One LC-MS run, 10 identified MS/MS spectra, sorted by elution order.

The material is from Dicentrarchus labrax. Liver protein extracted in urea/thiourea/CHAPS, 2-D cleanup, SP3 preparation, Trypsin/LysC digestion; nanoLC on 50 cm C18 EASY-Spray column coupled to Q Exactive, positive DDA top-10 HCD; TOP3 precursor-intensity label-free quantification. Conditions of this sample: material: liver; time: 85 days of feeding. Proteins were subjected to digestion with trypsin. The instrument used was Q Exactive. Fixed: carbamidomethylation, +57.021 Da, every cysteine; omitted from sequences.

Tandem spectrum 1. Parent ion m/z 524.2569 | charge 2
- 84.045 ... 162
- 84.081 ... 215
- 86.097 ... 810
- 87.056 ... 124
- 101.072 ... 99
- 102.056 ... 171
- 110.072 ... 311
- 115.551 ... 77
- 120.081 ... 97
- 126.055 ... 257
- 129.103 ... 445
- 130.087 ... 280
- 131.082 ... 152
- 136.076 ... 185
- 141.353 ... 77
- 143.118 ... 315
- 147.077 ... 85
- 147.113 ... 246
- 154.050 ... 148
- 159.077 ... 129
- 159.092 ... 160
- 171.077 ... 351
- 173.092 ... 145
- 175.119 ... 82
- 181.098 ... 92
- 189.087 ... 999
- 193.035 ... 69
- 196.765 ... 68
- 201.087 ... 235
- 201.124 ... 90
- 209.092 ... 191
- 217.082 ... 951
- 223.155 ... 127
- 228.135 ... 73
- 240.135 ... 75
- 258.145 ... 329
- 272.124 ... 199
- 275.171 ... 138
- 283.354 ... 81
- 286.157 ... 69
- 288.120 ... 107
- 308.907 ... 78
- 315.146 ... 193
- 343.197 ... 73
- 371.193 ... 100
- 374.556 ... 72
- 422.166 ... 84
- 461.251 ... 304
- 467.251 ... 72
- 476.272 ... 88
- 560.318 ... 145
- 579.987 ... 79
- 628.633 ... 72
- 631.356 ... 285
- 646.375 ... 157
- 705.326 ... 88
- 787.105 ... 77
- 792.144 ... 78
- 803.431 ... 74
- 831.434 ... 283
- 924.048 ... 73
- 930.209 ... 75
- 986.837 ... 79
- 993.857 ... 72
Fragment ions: [(84.05, "immonium E-18"), (84.08, "immonium K-17"), (101.07, "immonium Q"), (102.06, "immonium E"), (129.10, "y1-18"), (130.09, "y1-17"), (147.11, "y1"), (159.09, "immonium W"), (189.09, "a2"), (217.08, "b2"), (258.15, "y2-17"), (272.12, "internal AEA"), (275.17, "y2"), (288.12, "b3"), (371.19, "internal AEAV"), (461.25, "y3"), (560.32, "y4"), (631.36, "y5"), (831.43, "y7")]
First choice: SEAEAVWQK
P(correct): 0.99
Other candidates: none found
Elemental formula: C46H70N12O16 | Calculated mass: 1046.5033 Da | Mass error: -3.8 ppm | From protein: Uncharacterized protein (A0A8P4GRV6) | Protein positions: 69-77 | Species: Dicentrarchus labrax

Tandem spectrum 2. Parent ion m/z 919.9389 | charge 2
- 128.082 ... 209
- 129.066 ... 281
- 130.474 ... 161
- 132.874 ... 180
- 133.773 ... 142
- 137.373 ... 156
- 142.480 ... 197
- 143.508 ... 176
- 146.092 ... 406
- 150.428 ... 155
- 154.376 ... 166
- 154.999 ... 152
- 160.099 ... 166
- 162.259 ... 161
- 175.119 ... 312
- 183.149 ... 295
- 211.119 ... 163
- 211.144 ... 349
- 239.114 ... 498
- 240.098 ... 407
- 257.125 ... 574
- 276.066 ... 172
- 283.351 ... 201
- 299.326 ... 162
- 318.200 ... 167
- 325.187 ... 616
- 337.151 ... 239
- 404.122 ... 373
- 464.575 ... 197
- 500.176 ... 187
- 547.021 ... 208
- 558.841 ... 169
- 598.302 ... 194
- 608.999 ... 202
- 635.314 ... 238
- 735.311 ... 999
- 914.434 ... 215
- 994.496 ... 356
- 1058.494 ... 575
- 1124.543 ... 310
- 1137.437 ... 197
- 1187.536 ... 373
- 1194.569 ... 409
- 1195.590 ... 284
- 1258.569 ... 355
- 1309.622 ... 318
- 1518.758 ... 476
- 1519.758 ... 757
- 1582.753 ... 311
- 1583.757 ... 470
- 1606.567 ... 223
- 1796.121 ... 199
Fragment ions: [(175.12, "y1"), (239.11, "b2-18"), (240.10, "b2-17"), (257.13, "b2"), (325.19, "internal PLN"), (337.15, "b3-17"), (598.30, "y4"), (635.31, "b6-17"), (914.43, "y7"), (994.50, "y9-64"), (1058.49, "y9"), (1187.54, "y10"), (1194.57, "y11-64"), (1258.57, "y11"), (1518.76, "y14-64"), (1519.76, "y14-64+i"), (1582.75, "y14"), (1583.76, "y14+i")]
First choice: QQPLNAEGSTNTM(+15.99)LYR
P(correct): 0.90
Other candidates: none found
Elemental formula: C76H123N23O28S | Calculated mass: 1837.8629 Da | Mass error: +0.2 ppm

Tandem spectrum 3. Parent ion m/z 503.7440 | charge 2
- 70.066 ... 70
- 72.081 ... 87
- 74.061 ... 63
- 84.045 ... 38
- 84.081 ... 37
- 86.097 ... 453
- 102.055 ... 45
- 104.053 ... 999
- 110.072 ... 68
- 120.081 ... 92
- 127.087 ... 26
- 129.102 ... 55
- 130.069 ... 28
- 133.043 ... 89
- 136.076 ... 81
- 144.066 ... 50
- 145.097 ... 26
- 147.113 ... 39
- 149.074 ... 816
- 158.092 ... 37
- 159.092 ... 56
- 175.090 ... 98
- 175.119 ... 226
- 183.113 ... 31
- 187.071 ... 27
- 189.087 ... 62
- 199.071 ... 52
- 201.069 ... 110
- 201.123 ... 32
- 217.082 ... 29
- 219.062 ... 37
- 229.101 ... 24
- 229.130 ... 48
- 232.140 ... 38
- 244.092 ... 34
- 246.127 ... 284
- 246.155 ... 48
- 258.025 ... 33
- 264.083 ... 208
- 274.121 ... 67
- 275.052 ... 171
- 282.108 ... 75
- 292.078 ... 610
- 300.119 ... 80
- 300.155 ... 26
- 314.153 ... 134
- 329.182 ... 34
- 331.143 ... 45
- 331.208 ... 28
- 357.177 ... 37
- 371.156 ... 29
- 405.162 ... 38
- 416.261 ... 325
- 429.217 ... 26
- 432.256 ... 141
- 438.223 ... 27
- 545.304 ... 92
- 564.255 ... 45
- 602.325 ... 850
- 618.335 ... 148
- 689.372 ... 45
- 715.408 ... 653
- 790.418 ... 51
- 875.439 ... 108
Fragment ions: [(84.05, "immonium E-18"), (86.10, "immonium L/I"), (102.06, "immonium E"), (104.05, "immonium M"), (133.04, "immonium C(cam)"), (158.09, "y1-17"), (175.12, "y1"), (187.07, "internal GE"), (229.13, "y2-17"), (244.09, "internal GEG"), (246.13, "internal CL-28"), (246.16, "y2"), (264.08, "a2"), (274.12, "internal CL"), (292.08, "b2"), (300.16, "internal LGE"), (331.14, "internal CLG"), (357.18, "internal LGEG"), (405.16, "b3"), (416.26, "y4"), (429.22, "y8-18(2+)"), (438.22, "y8(2+)"), (545.30, "y5"), (602.33, "y6"), (715.41, "y7"), (875.44, "y8")]
First choice: MCLGEGLAR
P(correct): 0.99
Other candidates: none found
Elemental formula: C40H71N13O13S2 | Calculated mass: 1005.4736 Da | Mass error: -0.1 ppm

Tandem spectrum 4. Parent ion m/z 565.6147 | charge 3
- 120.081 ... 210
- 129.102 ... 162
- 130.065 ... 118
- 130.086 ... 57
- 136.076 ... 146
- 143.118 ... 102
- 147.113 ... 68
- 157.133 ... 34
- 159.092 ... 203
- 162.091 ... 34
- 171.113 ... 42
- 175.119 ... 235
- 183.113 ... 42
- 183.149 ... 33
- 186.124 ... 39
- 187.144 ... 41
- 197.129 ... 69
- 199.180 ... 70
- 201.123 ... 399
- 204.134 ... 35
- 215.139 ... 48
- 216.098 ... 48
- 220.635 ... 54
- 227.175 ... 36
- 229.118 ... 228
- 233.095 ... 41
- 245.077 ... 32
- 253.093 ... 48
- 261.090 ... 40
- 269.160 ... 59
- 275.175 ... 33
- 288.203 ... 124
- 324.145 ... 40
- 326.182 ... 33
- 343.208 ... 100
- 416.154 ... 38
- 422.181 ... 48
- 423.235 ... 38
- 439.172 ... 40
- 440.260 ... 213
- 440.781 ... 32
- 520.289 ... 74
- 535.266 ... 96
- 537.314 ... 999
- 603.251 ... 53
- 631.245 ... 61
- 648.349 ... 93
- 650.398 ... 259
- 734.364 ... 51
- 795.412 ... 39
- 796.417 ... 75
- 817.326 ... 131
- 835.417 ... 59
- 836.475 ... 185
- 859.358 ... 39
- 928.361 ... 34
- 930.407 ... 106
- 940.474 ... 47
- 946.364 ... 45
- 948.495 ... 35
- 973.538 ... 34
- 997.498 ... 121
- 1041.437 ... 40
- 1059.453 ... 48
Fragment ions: [(136.08, "immonium Y"), (159.09, "immonium W"), (175.12, "y1"), (201.12, "a2"), (216.10, "internal TN"), (220.64, "y4(2+)"), (229.12, "b2"), (253.09, "internal DH"), (269.16, "y5(2+)"), (324.15, "internal HW"), (326.18, "y3-17"), (343.21, "y3"), (416.15, "internal YDH"), (423.24, "y4-17"), (439.17, "internal DHW"), (440.26, "y4"), (520.29, "y5-17"), (537.31, "y5"), (650.40, "y6"), (836.48, "y7"), (859.36, "b7"), (973.54, "y8")]
First choice: VETNYDHWLPPPAR
P(correct): 0.99
Other candidates: none found
Elemental formula: C78H111N21O22 | Calculated mass: 1693.8213 Da | Mass error: +0.6 ppm

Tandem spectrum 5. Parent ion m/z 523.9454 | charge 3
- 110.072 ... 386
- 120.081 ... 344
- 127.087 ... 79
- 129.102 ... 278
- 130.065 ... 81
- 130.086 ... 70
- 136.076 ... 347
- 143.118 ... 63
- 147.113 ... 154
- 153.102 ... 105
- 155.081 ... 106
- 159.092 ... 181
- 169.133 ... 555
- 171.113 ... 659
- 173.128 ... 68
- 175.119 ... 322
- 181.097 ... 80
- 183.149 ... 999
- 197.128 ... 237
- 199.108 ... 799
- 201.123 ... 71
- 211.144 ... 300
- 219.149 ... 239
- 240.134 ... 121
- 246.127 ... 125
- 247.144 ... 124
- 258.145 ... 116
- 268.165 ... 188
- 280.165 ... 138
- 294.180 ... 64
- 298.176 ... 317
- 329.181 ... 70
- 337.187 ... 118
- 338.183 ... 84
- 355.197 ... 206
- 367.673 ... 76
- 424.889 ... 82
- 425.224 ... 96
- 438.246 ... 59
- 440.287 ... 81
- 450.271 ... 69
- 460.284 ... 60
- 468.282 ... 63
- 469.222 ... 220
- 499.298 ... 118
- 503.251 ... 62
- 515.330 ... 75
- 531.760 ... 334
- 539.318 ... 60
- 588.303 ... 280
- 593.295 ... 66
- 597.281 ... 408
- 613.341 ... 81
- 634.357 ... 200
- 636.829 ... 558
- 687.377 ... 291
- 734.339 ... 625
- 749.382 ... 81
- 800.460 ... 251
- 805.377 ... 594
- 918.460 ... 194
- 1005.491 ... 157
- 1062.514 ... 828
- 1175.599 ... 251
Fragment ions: [(110.07, "immonium H"), (136.08, "immonium Y"), (169.13, "internal PV-28"), (171.11, "a2"), (173.13, "internal SL-28"), (175.12, "y1"), (181.10, "b2-18"), (183.15, "internal PL-28"), (197.13, "internal PV"), (199.11, "b2"), (201.12, "internal SL"), (211.14, "internal PL"), (240.13, "internal LGS-18"), (258.15, "internal LGS"), (268.17, "internal PLG"), (280.17, "b3-18"), (294.18, "internal PVP"), (298.18, "b3"), (329.18, "internal GSLA"), (338.18, "y2"), (355.20, "internal PLGS"), (367.67, "y5(2+)"), (424.89, "y11(3+)"), (425.22, "y11(3+)+i"), (468.28, "internal PLGSL"), (469.22, "y3"), (503.25, "y8(2+)"), (531.76, "y9(2+)"), (539.32, "internal PLGSLA"), (588.30, "y10(2+)"), (597.28, "y4"), (634.36, "b7-18"), (636.83, "y11(2+)"), (734.34, "y5"), (805.38, "y6"), (918.46, "y7"), (1005.49, "y8"), (1062.51, "y9"), (1175.60, "y10")]
First choice: TPVPLGSLAHQMYR
P(correct): 0.99
Other candidates: none found
Elemental formula: C70H112N20O19S | Calculated mass: 1568.8133 Da | Mass error: +0.7 ppm | From protein: 3-hydroxyisobutyrate dehydrogenase (hibadhb, A0A8C4NN06) | Protein positions: 291-304 | Species: Dicentrarchus labrax

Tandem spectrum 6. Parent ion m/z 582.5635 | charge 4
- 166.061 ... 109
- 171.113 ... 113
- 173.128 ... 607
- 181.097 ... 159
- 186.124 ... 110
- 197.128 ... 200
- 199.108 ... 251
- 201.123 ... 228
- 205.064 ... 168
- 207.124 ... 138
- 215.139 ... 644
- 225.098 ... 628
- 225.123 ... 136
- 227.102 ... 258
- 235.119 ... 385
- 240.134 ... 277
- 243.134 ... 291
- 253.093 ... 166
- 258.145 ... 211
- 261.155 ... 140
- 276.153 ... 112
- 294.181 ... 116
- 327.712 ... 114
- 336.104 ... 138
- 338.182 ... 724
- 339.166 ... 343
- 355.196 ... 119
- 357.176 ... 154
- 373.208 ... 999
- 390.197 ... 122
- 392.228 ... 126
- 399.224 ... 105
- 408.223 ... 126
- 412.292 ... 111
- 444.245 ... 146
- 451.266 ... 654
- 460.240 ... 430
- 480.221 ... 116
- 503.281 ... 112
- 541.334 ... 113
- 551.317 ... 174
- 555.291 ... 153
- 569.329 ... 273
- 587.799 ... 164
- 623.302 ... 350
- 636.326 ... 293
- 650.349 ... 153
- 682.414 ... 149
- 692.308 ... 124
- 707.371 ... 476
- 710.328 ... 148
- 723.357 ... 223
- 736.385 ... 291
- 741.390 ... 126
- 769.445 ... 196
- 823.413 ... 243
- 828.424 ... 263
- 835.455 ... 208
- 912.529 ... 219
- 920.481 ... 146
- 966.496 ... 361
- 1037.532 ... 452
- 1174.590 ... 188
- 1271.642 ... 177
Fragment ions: [(171.11, "internal PT-28"), (173.13, "internal IS-28"), (181.10, "internal PT-18"), (199.11, "internal PT"), (201.12, "internal IS"), (207.12, "internal PH-28"), (215.14, "a2"), (225.12, "b2-18"), (227.10, "internal PE"), (235.12, "internal PH"), (243.13, "b2"), (258.15, "y2-18"), (276.15, "y2"), (355.20, "y3-18"), (373.21, "y3"), (399.22, "internal PTIS"), (460.24, "y4"), (541.33, "a5"), (551.32, "b5-18"), (569.33, "b5"), (587.80, "y10(2+)"), (623.30, "y5"), (636.33, "y11(2+)"), (682.41, "b6"), (723.36, "y13(2+)"), (736.39, "y6"), (769.45, "b7"), (823.41, "y15(2+)"), (835.46, "y7"), (966.50, "y8"), (1037.53, "y9"), (1174.59, "y10"), (1271.64, "y11")]
First choice: LEKPTISLSSPHAMVIYSPEK
P(correct): 0.99
Other candidates: none found
Elemental formula: C105H171N25O32S | Calculated mass: 2326.2243 Da | Mass error: +0.3 ppm | From protein: Soluble scavenger receptor cysteine-rich domain-containing protein SSC5D (LOC127367859, A0A8C4EB76) | Protein positions: 1046-1066 | Species: Dicentrarchus labrax

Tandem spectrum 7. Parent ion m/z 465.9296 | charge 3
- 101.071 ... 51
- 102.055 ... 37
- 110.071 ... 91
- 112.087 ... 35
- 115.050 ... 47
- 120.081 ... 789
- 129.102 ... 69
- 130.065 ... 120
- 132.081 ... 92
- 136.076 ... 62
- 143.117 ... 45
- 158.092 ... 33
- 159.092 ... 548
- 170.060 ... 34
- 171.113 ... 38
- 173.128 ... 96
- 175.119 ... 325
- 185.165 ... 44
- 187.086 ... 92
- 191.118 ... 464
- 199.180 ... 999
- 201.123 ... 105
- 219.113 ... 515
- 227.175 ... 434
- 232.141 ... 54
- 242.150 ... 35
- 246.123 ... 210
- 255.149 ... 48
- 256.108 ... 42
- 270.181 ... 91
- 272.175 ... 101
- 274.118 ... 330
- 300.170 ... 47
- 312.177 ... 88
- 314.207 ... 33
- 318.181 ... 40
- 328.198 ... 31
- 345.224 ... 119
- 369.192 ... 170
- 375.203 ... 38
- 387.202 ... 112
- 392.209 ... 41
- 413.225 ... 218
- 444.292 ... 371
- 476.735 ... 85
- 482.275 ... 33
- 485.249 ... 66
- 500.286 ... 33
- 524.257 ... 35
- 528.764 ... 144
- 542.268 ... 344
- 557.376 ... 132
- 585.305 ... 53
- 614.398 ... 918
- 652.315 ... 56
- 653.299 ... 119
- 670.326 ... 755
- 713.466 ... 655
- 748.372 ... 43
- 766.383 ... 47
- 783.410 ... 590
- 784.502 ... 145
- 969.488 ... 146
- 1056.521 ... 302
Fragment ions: [(101.07, "immonium Q"), (102.06, "immonium E"), (110.07, "immonium H"), (112.09, "immonium R-17"), (158.09, "y1-17"), (159.09, "immonium W"), (173.13, "internal IS-28"), (175.12, "y1"), (199.18, "a2"), (201.12, "internal IS"), (227.18, "b2"), (242.15, "internal LQ"), (246.12, "internal SW-28"), (256.11, "internal SW-18"), (272.18, "internal WL-28"), (274.12, "internal SW"), (300.17, "internal WL"), (312.18, "y2"), (314.21, "internal LIS"), (369.19, "internal ISW-18"), (387.20, "internal ISW"), (392.21, "y6(2+)"), (413.23, "y3"), (476.74, "y7-17(2+)"), (485.25, "y7(2+)"), (500.29, "internal LISW"), (524.26, "y4-18"), (528.76, "y8(2+)"), (542.27, "y4"), (585.31, "y9(2+)"), (652.32, "y5-18"), (653.30, "y5-17"), (670.33, "y5"), (766.38, "y6-17"), (783.41, "y6"), (969.49, "y7"), (1056.52, "y8")]
First choice: ILISWLQETHR
P(correct): 0.99
Other candidates: none found
Elemental formula: C64H102N18O17 | Calculated mass: 1394.7670 Da | Mass error: -0.0 ppm | From protein: AB hydrolase-1 domain-containing protein (ephx2, A0A8C4DTQ7) | Protein positions: 540-550 | Species: Dicentrarchus labrax
Further peaks fit a co-eluting peptide: FAVGIVIGR [z=2] - b2 219.11, y2 232.14, b3 318.18, y3 345.22, b4 375.20, y4 444.29, y5 557.38, y6 614.40, y7 713.47, y8 784.50

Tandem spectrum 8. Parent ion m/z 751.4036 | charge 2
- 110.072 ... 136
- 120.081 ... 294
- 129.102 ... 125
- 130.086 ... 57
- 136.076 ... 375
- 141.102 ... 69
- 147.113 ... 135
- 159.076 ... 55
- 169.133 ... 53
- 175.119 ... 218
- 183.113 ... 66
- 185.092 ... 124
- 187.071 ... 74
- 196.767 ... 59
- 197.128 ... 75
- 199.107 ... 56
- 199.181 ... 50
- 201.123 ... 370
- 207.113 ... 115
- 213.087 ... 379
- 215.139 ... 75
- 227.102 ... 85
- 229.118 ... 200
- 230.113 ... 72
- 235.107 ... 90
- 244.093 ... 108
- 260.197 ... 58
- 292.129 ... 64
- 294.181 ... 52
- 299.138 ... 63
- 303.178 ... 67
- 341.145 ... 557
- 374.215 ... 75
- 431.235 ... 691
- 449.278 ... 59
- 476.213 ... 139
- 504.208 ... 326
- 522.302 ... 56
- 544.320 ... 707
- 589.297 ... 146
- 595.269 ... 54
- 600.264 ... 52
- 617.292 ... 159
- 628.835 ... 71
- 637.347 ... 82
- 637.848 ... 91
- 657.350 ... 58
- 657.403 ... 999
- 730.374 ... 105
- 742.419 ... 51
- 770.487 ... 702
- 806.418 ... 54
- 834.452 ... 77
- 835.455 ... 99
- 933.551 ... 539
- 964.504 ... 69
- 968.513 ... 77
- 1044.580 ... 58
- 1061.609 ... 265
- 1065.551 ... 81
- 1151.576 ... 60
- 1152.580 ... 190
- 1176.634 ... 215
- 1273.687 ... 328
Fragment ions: [(136.08, "immonium Y"), (175.12, "y1"), (185.09, "internal PD-28"), (199.11, "internal EP-28"), (201.12, "a2"), (213.09, "internal PD"), (227.10, "internal EP"), (229.12, "b2"), (244.09, "internal DQ"), (292.13, "internal QY"), (303.18, "y2"), (341.15, "internal PDQ"), (374.22, "y3"), (431.24, "y4"), (504.21, "internal PDQY"), (544.32, "y5"), (617.29, "internal PDQYI"), (628.84, "y11-17(2+)"), (637.35, "y11(2+)"), (637.85, "y11(2+)+i"), (657.40, "y6"), (730.37, "internal PDQYII"), (770.49, "y7"), (933.55, "y8"), (1044.58, "y9-17"), (1061.61, "y9"), (1176.63, "y10"), (1273.69, "y11")]
First choice: VEPDQYIILGAQR
P(correct): 0.99
Other candidates: none found
Elemental formula: C67H108N18O21 | Calculated mass: 1500.7936 Da | Mass error: -0.7 ppm | From protein: Transferrin receptor protein 2 (tfr2, A0A8P4G187) | Protein positions: 409-421 | Species: Dicentrarchus labrax

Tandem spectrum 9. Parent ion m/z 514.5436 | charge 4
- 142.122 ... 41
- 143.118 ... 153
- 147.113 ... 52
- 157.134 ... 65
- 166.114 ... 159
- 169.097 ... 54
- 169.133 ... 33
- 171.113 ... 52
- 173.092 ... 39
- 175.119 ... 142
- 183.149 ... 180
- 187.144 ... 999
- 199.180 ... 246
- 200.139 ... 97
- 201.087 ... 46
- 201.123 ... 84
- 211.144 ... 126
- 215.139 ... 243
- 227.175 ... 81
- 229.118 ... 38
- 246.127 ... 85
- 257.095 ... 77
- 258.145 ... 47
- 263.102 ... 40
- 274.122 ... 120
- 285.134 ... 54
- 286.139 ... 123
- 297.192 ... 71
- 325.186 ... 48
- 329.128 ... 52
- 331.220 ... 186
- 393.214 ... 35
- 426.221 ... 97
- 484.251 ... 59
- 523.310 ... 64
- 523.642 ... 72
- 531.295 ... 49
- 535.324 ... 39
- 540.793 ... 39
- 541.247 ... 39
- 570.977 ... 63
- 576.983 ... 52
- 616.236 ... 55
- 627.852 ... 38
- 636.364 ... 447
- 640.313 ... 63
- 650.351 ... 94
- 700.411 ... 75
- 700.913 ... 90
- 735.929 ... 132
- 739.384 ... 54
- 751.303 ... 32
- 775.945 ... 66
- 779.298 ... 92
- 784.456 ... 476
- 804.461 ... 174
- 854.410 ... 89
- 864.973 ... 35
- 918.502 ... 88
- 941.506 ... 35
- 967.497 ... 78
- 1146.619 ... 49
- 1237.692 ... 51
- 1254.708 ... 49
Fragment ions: [(166.11, "y2(2+)"), (169.10, "internal PA"), (175.12, "y1"), (183.15, "internal PI-28"), (187.14, "a2"), (199.18, "internal LL-28"), (200.14, "internal AK"), (201.12, "internal LD-28"), (211.14, "internal PI"), (215.14, "b2"), (227.18, "internal LL"), (229.12, "internal LD"), (246.13, "internal LC-28"), (274.12, "internal LC"), (297.19, "internal PAK"), (325.19, "internal PIN"), (329.13, "internal CPA"), (331.22, "y2"), (523.31, "y13(3+)"), (523.64, "y13(3+)+i"), (531.30, "y8(2+)"), (627.85, "y10-17(2+)"), (636.36, "y10(2+)"), (700.41, "y11(2+)"), (700.91, "y11(2+)+i"), (735.93, "y12(2+)"), (775.95, "y13-17(2+)"), (784.46, "y13(2+)")]
First choice: TLLCPAKPINLQFLDRR
P(correct): 0.99
Other candidates: none found
Elemental formula: C92H155N27O24S | Calculated mass: 2054.1459 Da | Mass error: -0.3 ppm

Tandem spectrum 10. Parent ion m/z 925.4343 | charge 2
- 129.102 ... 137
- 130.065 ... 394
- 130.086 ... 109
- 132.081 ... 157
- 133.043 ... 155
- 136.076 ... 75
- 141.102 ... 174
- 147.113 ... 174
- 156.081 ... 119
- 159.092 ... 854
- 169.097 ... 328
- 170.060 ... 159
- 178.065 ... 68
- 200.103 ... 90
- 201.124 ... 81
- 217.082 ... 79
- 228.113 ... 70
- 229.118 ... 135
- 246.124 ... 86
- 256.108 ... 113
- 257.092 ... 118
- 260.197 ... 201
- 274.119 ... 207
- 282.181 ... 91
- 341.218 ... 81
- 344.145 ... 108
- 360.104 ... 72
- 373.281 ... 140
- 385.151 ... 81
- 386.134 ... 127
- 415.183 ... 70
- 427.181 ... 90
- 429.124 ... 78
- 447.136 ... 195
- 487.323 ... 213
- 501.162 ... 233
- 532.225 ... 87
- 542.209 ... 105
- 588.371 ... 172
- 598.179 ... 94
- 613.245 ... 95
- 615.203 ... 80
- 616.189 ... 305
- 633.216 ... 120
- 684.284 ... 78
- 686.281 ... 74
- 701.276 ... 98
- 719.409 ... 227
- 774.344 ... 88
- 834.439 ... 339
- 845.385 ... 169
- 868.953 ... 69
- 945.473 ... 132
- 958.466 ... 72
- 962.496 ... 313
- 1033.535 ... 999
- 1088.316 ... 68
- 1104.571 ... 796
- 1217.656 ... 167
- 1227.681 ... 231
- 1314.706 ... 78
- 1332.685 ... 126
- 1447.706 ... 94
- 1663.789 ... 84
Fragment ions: [(129.10, "y1-18"), (130.09, "y1-17"), (147.11, "y1"), (159.09, "immonium W"), (200.10, "internal AQ"), (201.12, "internal DL-28"), (217.08, "internal SE"), (229.12, "internal DL"), (246.12, "a2"), (256.11, "b2-18"), (260.20, "y2"), (274.12, "b2"), (341.22, "internal NII"), (344.15, "internal DDL"), (360.10, "internal EDD"), (373.28, "y3"), (385.15, "b3-18"), (415.18, "internal DDLA"), (447.14, "internal SEDD"), (487.32, "y4"), (588.37, "y5"), (615.20, "b5-18"), (633.22, "b5"), (719.41, "y6"), (834.44, "y7"), (945.47, "y8-17"), (962.50, "y8"), (1033.54, "y9"), (1104.57, "y10"), (1217.66, "y11"), (1332.69, "y12"), (1447.71, "y13"), (1663.79, "y15")]
First choice: WSEDDLAAQDMTNIIK
P(correct): 0.99
Other candidates: none found
Elemental formula: C79H124N20O29S | Calculated mass: 1848.8564 Da | Mass error: -1.3 ppm | From protein: Holocytochrome c-type synthase (LOC127369177, A0A8P4K4W3) | Protein positions: 151-166 | Species: Dicentrarchus labrax